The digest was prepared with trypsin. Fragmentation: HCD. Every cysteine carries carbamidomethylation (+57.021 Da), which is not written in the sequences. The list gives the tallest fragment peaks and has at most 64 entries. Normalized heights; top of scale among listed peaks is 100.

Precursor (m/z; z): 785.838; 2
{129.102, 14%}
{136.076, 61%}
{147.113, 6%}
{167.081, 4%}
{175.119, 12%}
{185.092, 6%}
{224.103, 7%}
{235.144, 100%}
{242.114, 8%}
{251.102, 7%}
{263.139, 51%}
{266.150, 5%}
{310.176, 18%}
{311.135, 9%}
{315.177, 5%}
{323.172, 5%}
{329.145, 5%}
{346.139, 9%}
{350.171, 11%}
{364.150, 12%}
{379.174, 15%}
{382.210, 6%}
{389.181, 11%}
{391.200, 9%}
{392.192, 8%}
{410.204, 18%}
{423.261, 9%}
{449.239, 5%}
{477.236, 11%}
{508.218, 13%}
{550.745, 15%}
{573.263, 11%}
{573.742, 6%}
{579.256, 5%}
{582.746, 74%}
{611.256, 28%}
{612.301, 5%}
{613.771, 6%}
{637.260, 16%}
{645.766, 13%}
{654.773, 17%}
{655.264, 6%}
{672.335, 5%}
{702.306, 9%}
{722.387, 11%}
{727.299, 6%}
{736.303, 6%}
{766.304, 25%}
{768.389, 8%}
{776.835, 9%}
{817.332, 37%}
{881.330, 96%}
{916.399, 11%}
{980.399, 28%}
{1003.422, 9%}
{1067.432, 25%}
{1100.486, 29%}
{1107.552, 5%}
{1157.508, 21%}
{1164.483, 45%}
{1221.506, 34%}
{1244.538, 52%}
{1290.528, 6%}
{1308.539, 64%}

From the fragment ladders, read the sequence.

The precursor's neutral mass is 1569.661 Da, given m/z 785.838 and charge 2+.

Starting from water plus a proton (19.018), the y series reads from the C-terminus:
y1 175.119: +156.101 = R
y3 379.174: +204.055 = a gap that fits G + M(+15.99) (order open)
y4 508.218: +129.044 = E
y5 637.260: +129.042 = E
y6 766.304: +129.044 = E
y7 881.330: +115.026 = D
y8 980.399: +99.069 = V
y9 1067.432: +87.033 = S
y10 1164.483: +97.051 = P
y11 1221.506: +57.023 = G
y12 1308.539: +87.033 = S
MH+ - last y ion: 262.13 = a gap that fits V + Y (order open)

b fragments, read from the N-terminus, starting with one proton (1.007):
b2 263.139: +262.132 = a gap that fits V + Y (order open)
b3 350.171: +87.032 = S

Sequence with mass gaps: [262.132]SGPSVDEEE[204.055]R.

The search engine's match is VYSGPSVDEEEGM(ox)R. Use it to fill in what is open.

262.132 Da is VY, whose residues add up to 262.132.
204.055 Da is GM(ox), whose residues add up to 204.057.
The whole peptide comes to 1569.662 Da, against 1569.661 measured.

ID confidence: confident, 99%
Fragment annotation:
immonium Y: 136.076
PS-H2O internal: 167.081
y1: 175.119
PS internal: 185.092
SGP-H2O internal: 224.103
a2: 235.144
SGP internal: 242.114
YS internal: 251.102
b2: 263.139
y3-CH4SO: 315.177
SGPS internal: 329.145
b3: 350.171
y3: 379.174
b4-H2O: 389.181
y4: 508.218
y10-CH4SO^2: 550.745
b6-H2O: 573.263
y10-H2O^2: 573.742
y11-CH4SO^2: 579.256
y10^2: 582.746
y11^2: 611.256
y5: 637.260
y12-H2O^2: 645.766
y12^2: 654.773
b7-H2O: 672.335
y6-CH4SO: 702.306
y13-H2O^2: 727.299
y13^2: 736.303
y6: 766.304
p-H2O^2: 776.835
y7-CH4SO: 817.332
y7: 881.330
b9-H2O: 916.399
y8: 980.399
y9: 1067.432
y10-CH4SO: 1100.486
y11-CH4SO: 1157.508
y10: 1164.483
y11: 1221.506
y12-CH4SO: 1244.538
y12-H2O: 1290.528
y12: 1308.539